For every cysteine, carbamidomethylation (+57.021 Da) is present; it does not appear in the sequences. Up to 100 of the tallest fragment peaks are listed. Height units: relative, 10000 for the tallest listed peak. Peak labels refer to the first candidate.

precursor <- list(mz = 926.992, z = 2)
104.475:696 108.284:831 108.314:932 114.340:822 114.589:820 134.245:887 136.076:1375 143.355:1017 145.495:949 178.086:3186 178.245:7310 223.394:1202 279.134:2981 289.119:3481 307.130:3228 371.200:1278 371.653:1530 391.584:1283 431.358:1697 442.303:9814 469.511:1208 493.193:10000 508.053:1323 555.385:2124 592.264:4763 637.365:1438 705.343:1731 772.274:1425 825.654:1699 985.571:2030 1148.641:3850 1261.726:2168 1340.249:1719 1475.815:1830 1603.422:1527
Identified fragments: 442.303 y4, 555.385 y5, 985.571 y9, 1148.641 y10, 1261.726 y11, 1475.815 y13, 307.130 b2, 493.193 b4, 592.264 b5, 705.343 b6, 289.119 b2-H2O, 178.086 a1, 279.134 a2, 136.076 imm Y
Proposed peptides:
1. (ac)-YTADVIYGMLELPVVK - tentative, 45%
2. (ac)-YTADVIYGMLEIPVVK - tentative, 45%
Leucine and isoleucine cannot be told apart here.
Neutral mass: 1851.969 Da

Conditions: Sample species: Prevotella intermedia ATCC 25611 = DSM 20706. Sample details: strain: ATCC 25611. Digest: trypsin. Data acquired on Orbitrap Fusion Lumos.